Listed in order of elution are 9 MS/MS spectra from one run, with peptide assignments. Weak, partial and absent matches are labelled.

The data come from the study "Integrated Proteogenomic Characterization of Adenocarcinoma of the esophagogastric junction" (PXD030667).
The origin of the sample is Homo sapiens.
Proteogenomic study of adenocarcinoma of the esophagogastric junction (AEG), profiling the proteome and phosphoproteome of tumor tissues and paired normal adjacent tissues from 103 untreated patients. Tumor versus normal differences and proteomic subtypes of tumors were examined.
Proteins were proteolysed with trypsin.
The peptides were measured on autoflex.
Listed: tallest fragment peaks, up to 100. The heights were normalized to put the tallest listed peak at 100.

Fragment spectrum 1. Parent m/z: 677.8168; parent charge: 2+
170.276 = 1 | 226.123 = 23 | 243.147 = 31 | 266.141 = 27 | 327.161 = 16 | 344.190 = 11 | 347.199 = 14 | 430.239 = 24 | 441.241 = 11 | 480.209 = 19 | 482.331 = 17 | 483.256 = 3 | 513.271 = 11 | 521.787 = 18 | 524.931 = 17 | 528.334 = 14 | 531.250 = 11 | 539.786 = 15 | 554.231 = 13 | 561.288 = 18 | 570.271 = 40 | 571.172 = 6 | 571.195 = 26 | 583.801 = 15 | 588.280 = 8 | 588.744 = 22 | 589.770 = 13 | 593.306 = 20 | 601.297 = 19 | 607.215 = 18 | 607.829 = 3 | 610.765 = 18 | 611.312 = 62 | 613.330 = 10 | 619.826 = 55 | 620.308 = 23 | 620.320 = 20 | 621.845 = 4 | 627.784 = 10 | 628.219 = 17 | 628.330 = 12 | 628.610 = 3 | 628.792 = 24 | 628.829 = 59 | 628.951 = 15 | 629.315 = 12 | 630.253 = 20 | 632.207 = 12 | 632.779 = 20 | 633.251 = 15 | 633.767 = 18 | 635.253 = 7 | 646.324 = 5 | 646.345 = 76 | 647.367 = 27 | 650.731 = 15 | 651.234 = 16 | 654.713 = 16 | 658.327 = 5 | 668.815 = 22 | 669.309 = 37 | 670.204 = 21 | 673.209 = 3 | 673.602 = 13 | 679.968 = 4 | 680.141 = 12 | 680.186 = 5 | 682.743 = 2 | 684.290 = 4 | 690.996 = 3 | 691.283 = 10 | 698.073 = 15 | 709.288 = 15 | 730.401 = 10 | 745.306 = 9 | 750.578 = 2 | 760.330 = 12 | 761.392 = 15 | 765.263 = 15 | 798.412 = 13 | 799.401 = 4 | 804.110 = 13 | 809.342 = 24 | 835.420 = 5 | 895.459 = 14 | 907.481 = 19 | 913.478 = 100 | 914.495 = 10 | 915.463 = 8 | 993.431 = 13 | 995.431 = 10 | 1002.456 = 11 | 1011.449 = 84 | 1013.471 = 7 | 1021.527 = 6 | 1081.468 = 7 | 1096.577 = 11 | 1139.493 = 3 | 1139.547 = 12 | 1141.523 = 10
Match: TNKPST[Phospho]PTTATR (0.80); TNKPS[Phospho]TPTTATR (0.10)
Source protein: Spastin (SPAST, Q9UBP0)
Peak annotations (first sequence):
327.161,b3-NH3
344.190,b3
347.199,y3
430.239,y4-H2O
441.241,b4
570.271,y10^2+
611.312,b6-H3PO4
628.330,y6-H2O
628.829,precursor-H3PO4^2+
629.315,y6-NH3
646.345,y6
668.815,precursor-H2O^2+
669.309,precursor-NH3^2+
691.283,b6-H2O
709.288,b6
809.342,y7-H2O
913.478,y9-H3PO4
993.431,y9-H2O
1011.449,y9
1139.547,y10

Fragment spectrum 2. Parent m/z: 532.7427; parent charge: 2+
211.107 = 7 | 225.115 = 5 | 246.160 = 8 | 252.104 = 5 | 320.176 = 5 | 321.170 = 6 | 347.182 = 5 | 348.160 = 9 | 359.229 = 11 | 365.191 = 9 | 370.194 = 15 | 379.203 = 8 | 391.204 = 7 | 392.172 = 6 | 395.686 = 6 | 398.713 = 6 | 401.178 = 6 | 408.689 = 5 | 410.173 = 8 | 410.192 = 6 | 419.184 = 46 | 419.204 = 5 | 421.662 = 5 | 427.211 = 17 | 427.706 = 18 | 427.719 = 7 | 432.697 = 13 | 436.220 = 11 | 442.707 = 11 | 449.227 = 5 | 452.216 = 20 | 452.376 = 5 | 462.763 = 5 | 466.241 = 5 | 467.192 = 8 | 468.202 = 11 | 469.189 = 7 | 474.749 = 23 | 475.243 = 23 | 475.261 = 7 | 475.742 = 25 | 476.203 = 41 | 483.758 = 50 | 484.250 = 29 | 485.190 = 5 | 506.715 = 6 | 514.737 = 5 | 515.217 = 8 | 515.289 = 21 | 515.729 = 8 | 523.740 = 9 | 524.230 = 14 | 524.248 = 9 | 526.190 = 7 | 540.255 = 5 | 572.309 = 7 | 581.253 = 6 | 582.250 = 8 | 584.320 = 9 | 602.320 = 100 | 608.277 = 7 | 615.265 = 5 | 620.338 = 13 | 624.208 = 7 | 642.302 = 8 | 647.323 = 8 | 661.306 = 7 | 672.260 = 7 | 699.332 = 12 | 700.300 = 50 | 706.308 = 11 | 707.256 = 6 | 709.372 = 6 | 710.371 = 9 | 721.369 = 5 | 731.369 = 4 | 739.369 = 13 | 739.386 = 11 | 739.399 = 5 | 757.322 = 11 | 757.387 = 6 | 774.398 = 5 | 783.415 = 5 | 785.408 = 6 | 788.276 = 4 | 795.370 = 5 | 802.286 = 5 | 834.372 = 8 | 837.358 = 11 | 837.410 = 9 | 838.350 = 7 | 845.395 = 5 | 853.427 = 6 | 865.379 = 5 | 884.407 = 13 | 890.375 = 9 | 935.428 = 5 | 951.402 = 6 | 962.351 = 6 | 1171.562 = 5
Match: INHSSS[Phospho]LAR (0.75); INHSS[Phospho]SLAR (0.25)
Source protein: Protein furry homolog-like (FRYL, O94915)
Peak annotations (first sequence):
211.107,b2-NH3
347.182,b3-H2O
365.191,b3
370.194,y7-H3PO4^2+
410.173,b7^2+
419.184,y7^2+
427.211,y8-H3PO4^2+
476.203,y8^2+
483.758,precursor-H3PO4^2+
515.289,y5-H3PO4
523.740,precursor-H2O^2+
524.230,precursor-NH3^2+
602.320,y6-H3PO4
608.277,b6-H3PO4
700.300,y6
721.369,b7-H3PO4
739.386,y7-H3PO4
837.358,y7
853.427,y8-H3PO4
890.375,b8
951.402,y8

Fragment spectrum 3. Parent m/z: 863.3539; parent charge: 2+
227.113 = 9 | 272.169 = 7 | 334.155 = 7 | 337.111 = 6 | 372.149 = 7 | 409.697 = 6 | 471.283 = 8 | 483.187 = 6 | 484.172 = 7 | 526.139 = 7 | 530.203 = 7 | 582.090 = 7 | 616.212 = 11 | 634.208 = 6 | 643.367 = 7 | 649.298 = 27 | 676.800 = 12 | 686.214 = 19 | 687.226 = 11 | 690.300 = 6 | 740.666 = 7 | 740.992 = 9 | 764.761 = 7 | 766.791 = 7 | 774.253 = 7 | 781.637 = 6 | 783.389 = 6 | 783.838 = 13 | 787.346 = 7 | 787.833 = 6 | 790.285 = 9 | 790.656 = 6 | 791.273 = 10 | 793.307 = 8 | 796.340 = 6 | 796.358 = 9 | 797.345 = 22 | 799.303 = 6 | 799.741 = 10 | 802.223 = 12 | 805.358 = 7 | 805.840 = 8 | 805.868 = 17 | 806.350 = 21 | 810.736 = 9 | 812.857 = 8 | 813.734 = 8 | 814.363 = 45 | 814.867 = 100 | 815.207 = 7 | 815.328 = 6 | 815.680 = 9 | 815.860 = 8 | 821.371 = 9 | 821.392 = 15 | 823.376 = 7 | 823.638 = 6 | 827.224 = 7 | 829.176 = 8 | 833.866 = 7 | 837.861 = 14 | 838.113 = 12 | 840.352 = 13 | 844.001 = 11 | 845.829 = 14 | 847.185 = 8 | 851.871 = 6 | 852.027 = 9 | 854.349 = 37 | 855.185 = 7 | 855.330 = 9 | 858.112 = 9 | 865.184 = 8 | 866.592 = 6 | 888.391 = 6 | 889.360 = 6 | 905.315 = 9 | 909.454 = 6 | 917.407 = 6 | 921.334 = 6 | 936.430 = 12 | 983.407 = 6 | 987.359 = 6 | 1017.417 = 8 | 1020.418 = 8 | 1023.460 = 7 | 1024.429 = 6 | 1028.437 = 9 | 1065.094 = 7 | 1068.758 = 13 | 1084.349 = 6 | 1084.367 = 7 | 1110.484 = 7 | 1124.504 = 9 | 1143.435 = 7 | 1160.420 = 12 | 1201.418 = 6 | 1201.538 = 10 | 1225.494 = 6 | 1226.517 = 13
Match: QENEDSSDATT[Phospho]PVPR (0.90); QENEDSSDAT[Phospho]TPVPR (0.10)
Modified residues: phosphorylation on T11
Source protein: Nuclear factor related to kappa-B-binding protein (NFRKB, Q6P4R8)
Residues whose order the peaks leave open: Q1-N3, A9-T10, T11-V13, P14-R15
Peak annotations (first sequence):
272.169,y2
372.149,b3
483.187,b4-H2O
484.172,b4-NH3
616.212,b5
649.298,y5
686.214,b6-NH3
790.285,b7
814.363,precursor-H3PO4^2+
821.392,y7
854.349,precursor-H2O^2+
905.315,b8
936.430,y8
1023.460,y9
1110.484,y10
1160.420,b11-H3PO4
1225.494,y11

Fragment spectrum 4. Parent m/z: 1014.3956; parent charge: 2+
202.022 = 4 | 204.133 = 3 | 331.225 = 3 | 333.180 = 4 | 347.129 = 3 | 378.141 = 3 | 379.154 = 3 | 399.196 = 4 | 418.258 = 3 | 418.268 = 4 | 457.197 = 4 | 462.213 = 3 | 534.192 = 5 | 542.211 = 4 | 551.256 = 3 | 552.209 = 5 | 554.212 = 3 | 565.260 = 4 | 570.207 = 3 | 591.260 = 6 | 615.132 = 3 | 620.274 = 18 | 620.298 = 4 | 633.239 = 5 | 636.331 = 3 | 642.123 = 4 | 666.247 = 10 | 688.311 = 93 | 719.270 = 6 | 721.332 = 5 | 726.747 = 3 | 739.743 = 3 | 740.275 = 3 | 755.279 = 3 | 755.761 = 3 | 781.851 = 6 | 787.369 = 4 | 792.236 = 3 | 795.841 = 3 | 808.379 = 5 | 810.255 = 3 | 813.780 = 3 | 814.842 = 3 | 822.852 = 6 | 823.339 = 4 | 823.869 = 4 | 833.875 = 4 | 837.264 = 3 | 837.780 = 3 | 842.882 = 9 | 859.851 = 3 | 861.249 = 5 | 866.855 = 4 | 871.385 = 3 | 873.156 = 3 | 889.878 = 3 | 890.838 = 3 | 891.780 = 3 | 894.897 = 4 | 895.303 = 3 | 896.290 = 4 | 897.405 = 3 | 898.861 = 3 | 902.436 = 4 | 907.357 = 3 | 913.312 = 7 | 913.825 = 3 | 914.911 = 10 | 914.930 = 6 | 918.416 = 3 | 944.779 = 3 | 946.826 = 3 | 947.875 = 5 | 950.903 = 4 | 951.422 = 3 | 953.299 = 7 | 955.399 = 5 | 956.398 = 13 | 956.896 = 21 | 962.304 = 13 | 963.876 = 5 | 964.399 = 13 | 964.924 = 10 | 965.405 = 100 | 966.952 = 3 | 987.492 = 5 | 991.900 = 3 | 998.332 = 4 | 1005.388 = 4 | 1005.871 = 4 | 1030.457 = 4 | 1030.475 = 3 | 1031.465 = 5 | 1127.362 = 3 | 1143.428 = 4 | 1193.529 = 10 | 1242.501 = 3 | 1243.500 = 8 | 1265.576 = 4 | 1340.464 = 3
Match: S[Phospho]SEHENAYENVPEEEGK (0.95)
Modified residues: phosphorylation on S1
Source protein: PDZK1-interacting protein 1 (PDZK1IP1, Q13113)
Residues whose order the peaks leave open: S1-E3, H4-A7, G16-K17
Peak annotations:
204.133,y2
333.180,y3
462.213,y4
552.209,b5-H3PO4
591.260,y5
666.247,b6-H3PO4
688.311,y6
719.270,b12^2+
787.369,y7
822.852,y14^2+
965.405,precursor-H3PO4^2+
998.332,b8
1005.388,precursor-H2O^2+
1005.871,precursor-NH3^2+
1030.475,y9
1127.362,b9
1143.428,b10-H3PO4
1193.529,y10
1242.501,b11-H3PO4
1340.464,b11

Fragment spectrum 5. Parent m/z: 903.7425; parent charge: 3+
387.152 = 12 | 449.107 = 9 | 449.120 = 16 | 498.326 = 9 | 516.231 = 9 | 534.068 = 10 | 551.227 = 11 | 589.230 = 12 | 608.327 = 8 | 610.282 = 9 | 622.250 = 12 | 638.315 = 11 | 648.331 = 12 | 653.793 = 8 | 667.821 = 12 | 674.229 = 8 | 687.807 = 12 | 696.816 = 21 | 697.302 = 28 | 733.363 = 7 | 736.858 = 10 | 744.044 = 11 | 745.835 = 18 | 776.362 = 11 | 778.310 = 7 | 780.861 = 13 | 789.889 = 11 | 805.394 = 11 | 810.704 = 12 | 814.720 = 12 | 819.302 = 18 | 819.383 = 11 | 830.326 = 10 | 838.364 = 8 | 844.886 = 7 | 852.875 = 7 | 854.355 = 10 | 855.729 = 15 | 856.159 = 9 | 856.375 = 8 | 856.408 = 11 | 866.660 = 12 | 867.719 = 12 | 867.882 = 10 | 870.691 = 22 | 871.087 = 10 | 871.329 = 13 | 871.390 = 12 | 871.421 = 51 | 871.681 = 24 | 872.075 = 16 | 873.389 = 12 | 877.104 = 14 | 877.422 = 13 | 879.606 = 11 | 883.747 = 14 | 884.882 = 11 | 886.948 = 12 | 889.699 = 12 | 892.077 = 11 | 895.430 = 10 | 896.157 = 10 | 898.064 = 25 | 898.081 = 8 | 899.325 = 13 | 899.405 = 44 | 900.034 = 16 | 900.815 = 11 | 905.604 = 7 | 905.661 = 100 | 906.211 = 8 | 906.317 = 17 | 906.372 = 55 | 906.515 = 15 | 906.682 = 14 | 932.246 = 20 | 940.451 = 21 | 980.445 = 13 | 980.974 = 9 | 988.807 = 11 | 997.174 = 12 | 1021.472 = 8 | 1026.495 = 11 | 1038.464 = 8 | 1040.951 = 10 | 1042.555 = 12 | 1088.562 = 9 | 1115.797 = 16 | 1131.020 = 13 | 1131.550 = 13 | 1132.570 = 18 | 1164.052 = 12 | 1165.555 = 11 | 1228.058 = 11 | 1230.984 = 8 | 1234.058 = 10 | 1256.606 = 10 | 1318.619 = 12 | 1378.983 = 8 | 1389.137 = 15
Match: GSHS[Phospho]PQRPQLHSPAQSEGPSSLC[Carbamidomethyl]GK (0.50); GSHSPQRPQLHS[Phospho]PAQSEGPSSLC[Carbamidomethyl]GK (0.25); GS[Phospho]HSPQRPQLHSPAQSEGPSSLC[Carbamidomethyl]GK (0.10)
Source protein: Zinc finger and BTB domain-containing protein 48 (ZBTB48, P10074)
Peak annotations (first sequence):
449.120,b4
674.229,b6
687.807,b12-H2O^2+
696.816,b12^2+
780.861,b14^2+
805.394,y8
819.383,y16-NH3^2+
830.326,b7
844.886,b15^2+
855.729,y23^3+
871.087,precursor-H3PO4^3+
898.064,precursor-NH3^3+
940.451,y18^2+
980.974,b19-H3PO4^2+
1021.472,y10
1165.555,y22-H3PO4^2+

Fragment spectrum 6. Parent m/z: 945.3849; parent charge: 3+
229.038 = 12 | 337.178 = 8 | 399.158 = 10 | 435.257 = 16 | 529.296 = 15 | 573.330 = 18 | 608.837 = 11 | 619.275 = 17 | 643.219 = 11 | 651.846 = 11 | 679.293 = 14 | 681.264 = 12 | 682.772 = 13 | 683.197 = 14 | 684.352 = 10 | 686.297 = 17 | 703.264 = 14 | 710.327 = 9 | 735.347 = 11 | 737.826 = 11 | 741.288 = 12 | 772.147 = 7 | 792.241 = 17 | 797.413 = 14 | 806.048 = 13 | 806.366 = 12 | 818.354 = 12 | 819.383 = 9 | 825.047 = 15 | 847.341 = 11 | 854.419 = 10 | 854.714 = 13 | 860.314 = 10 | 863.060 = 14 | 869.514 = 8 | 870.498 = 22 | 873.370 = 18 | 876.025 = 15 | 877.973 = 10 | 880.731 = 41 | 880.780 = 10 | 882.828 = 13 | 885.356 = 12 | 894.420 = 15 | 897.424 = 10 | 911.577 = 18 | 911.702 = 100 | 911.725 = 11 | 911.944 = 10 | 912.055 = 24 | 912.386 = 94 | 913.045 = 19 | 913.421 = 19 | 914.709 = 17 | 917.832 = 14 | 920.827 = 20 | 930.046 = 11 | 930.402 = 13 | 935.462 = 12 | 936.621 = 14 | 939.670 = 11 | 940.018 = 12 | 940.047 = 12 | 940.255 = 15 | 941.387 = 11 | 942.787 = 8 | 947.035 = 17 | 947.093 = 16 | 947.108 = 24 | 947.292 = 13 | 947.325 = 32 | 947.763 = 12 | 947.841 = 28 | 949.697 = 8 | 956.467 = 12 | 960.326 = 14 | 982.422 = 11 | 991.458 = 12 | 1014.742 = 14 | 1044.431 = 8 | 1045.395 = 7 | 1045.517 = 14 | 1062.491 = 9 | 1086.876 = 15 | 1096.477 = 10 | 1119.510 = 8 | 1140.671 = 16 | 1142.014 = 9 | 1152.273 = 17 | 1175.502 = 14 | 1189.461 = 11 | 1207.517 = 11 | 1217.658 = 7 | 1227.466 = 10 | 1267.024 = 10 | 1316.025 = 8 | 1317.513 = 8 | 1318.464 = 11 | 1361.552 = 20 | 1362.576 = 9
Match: RFGDS[Phospho]SDS[Phospho]DNGFSSTGSTPAKPTVEK (0.35); RFGDS[Phospho]S[Phospho]DSDNGFSSTGSTPAKPTVEK (0.35); RFGDS[Phospho]SDSDNGFS[Phospho]STGSTPAKPTVEK (0.05); RFGDSS[Phospho]DS[Phospho]DNGFSSTGSTPAKPTVEK (0.05)
Source protein: m7GpppN-mRNA hydrolase (DCP2, Q8IU60)
Peak annotations (first sequence):
435.257,y8^2+
529.296,y10^2+
573.330,y5
643.219,b5
651.846,y13^2+
797.413,y16^2+
854.419,y17^2+
869.514,y8
880.780,b16-NH3^2+
911.944,y18^2+
1044.431,y20-NH3^2+
1096.477,y21^2+

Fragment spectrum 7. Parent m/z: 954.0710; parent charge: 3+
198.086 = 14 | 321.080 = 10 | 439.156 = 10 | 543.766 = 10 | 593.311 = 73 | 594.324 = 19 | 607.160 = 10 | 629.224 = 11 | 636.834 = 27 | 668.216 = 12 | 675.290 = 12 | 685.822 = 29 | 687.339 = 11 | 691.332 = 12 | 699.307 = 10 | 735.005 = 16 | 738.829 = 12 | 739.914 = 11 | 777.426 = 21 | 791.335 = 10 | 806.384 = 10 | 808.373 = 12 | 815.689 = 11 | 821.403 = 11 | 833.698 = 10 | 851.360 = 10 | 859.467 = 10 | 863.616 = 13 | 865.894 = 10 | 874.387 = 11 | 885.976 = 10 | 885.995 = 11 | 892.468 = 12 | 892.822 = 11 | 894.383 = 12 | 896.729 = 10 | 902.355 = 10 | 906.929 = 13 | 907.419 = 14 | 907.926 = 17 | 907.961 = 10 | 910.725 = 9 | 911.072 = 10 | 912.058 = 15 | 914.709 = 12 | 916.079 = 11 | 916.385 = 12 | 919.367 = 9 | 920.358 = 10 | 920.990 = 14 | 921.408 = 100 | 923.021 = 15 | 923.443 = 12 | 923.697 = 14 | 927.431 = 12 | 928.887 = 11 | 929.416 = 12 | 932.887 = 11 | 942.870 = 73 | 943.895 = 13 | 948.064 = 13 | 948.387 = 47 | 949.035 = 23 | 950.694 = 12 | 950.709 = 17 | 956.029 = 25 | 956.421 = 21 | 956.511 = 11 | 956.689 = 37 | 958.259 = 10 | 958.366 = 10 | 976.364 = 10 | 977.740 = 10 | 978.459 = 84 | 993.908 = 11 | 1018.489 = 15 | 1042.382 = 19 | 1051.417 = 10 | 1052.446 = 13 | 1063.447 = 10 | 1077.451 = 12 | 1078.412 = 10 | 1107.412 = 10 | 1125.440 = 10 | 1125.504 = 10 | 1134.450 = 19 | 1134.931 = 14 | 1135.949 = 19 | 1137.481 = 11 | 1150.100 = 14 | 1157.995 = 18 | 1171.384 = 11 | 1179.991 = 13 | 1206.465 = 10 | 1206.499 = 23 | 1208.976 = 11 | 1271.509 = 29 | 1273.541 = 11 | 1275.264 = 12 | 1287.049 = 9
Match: DGGSEGSGGNNDGEKEPS[Phospho]LTDAIPSHPR (0.45); DGGSEGSGGNNDGEKEPSLT[Phospho]DAIPSHPR (0.15)
Peak annotations (first sequence):
593.311,y5
636.834,y12-H3PO4^2+
685.822,y12^2+
777.426,y7
892.468,y8
907.419,y16^2+
907.926,y16^2+ isotope
921.408,precursor-H3PO4^3+
948.064,precursor-H2O^3+
948.387,precursor-NH3^3+
956.421,y17-NH3^2+
976.364,b20-NH3^2+
1042.382,b21^2+
1125.440,b23-H2O^2+
1134.450,b23^2+

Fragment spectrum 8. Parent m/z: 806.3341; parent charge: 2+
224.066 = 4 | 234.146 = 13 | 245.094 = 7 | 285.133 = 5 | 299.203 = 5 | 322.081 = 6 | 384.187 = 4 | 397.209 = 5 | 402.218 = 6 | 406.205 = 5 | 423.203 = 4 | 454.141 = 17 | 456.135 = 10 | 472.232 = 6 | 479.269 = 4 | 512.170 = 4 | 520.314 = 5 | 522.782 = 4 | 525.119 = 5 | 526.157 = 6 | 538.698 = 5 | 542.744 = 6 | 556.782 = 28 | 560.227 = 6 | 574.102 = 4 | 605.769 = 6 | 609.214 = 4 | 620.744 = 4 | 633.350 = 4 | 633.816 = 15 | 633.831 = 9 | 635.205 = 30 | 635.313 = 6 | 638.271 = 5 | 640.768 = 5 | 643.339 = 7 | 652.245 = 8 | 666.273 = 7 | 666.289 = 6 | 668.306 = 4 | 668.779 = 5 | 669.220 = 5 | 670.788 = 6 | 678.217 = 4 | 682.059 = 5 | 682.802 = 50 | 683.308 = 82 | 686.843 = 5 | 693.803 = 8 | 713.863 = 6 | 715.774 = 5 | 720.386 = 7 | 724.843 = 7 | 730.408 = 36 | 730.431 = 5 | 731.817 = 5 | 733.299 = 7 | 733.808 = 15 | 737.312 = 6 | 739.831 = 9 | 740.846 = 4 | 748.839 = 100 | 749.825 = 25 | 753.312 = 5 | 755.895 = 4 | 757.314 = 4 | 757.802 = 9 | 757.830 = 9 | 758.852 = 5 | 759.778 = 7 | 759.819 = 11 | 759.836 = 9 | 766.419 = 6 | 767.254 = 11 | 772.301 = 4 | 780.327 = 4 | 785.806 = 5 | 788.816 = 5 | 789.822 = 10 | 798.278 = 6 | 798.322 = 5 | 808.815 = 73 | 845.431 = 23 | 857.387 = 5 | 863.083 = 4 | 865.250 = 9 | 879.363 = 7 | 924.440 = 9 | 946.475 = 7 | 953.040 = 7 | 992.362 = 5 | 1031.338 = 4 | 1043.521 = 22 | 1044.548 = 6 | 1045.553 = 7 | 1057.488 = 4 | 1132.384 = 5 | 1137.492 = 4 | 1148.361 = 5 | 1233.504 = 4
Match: C[Carbamidomethyl]SPGS[Phospho]PTDPNATLSK (0.99)
Modified residues: carbamidomethylation on C1 and phosphorylation on S5
Source protein: Forkhead box protein J2 (FOXJ2, Q9P0K8)
Residues whose order the peaks leave open: C1-S2, P3-G4, N10-L13, S14-K15
Peak annotations:
234.146,y2
384.187,int(PNAT)
556.782,y11-H3PO4^2+
605.769,y11^2+
633.350,y6
633.816,y13-H3PO4^2+
635.205,int(PGS[Phospho]PTD)
682.802,y13^2+
683.308,y13^2+ isotope
730.408,y7
767.254,b7
845.431,y8
946.475,y9
1043.521,y10

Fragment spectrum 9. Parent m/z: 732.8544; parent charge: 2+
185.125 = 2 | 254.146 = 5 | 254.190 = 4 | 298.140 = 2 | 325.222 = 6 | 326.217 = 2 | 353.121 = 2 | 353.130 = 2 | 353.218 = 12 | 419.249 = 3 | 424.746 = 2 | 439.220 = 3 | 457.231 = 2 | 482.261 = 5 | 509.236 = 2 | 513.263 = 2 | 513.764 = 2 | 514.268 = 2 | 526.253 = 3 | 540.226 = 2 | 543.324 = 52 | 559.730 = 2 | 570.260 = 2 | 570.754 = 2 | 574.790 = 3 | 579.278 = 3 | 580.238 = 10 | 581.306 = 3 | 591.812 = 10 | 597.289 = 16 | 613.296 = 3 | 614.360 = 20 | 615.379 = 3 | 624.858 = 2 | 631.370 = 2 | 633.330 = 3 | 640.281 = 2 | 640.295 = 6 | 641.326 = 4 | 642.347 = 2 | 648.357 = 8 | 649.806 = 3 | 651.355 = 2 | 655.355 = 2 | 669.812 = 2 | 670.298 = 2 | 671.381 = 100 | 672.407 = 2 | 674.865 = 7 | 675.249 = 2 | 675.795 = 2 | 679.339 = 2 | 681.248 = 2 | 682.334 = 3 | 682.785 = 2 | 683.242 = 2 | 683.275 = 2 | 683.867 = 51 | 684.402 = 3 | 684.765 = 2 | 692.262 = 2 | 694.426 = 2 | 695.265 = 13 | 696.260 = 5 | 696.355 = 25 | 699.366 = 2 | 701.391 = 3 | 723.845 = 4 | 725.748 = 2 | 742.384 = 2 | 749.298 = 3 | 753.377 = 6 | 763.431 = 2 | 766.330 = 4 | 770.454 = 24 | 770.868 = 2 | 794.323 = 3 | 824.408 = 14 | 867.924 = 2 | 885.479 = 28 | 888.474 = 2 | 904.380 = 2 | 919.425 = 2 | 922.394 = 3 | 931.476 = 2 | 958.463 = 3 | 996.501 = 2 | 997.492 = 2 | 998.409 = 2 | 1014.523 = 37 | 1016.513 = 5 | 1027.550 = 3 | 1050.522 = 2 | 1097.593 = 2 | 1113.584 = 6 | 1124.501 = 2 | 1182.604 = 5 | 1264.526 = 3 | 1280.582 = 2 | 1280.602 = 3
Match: ALS[Phospho]VEDVGAPSLAR (0.99)
Modified residues: phosphorylation on S3
Source protein: Uncharacterized protein KIAA1614 (KIAA1614, Q5VZ46)
Residues whose order the peaks leave open: A1-L2, P10-R14
Peak annotations:
185.125,b2
254.146,b3-H3PO4
353.218,b4-H3PO4
482.261,b5-H3PO4
543.324,y5
580.238,b5
591.812,y12-H3PO4^2+
597.289,b6-H3PO4
614.360,y6
648.357,y13-H3PO4^2+
671.381,y7
683.867,precursor-H3PO4^2+
695.265,b6
696.355,b7-H3PO4
723.845,precursor-H2O^2+
753.377,b8-H3PO4
770.454,y8
794.323,b7
824.408,b9-H3PO4
885.479,y9
904.380,b9-H2O
922.394,b9
996.501,y10-H2O
997.492,y10-NH3
1014.523,y10
1113.584,y11
1182.604,y12-H3PO4
1280.582,y12